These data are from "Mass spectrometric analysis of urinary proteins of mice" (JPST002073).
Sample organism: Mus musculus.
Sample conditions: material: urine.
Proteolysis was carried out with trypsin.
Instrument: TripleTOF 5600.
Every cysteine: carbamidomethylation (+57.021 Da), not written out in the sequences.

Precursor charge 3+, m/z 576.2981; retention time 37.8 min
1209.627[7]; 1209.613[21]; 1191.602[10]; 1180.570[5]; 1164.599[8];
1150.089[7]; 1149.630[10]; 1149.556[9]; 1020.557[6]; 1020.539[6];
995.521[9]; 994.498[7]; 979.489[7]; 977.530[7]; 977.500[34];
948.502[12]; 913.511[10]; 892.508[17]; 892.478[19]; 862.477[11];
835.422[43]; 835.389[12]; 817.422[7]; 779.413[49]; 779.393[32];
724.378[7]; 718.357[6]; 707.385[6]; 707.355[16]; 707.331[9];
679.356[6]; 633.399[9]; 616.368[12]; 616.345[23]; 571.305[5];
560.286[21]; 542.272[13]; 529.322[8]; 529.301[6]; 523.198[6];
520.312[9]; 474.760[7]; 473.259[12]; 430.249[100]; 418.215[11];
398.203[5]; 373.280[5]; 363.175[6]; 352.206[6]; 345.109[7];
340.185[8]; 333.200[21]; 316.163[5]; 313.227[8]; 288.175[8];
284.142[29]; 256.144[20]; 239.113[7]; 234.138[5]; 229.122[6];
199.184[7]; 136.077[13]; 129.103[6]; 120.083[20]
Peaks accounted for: 430.249 [y3], 779.413 [y6], 835.422 [b7], 284.142 [internal PW], 616.345 [y5], 560.286 [b5], 333.200 [y2], 256.144 [internal PW-CO], 120.083 [imm. F], 892.508 [y7], 707.355 [b6], 542.272 [b5-H2O], 136.077 [imm. Y], 948.502 [b8], 473.259 [b4], 418.215 [b7++], 1149.630 [y9-H2O], 313.227 [b3], 529.322 [y4], 474.760 [b8++], 817.422 [b7-H2O], 523.198 [internal CSFQ], 129.103 [y1-H2O], 1020.557 [y8], 1180.570 [b10-H2O], 316.163 [y2-NH3]
Proposed sequence: KALCSFQIYSVPWK
Probability correct: 0.99
Other possibilities: -
PTMs: only the fixed ones
Measured neutral mass: 1725.872 Da
Residues the ladder does not order: K1-L3, W13-K14